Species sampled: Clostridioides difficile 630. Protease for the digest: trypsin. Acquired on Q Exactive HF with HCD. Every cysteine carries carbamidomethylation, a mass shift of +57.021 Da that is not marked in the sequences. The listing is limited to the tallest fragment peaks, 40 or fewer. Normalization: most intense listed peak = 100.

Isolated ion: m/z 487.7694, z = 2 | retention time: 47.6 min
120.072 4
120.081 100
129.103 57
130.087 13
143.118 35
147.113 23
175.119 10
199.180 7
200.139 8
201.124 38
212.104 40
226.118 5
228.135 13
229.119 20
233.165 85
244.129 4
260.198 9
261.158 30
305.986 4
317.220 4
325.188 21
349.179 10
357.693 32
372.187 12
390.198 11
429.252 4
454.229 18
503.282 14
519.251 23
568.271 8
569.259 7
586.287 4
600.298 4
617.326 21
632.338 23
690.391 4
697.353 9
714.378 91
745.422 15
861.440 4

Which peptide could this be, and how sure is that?
IFPNIENK, confident

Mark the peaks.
{"120.08": "immonium F", "129.10": "y1-18", "130.09": "y1-17", "147.11": "y1", "200.14": "internal NI-28", "212.10": "internal PN", "228.14": "internal NI", "233.17": "a2", "244.13": "y2-17", "261.16": "b2", "325.19": "internal PNI", "349.18": "y6-17^2", "357.69": "y6^2", "372.19": "y3-18", "390.20": "y3", "454.23": "internal PNIE", "503.28": "y4", "568.27": "internal PNIEN", "600.30": "y5-17", "617.33": "y5", "697.35": "b6-17", "714.38": "b6", "861.44": "y7"}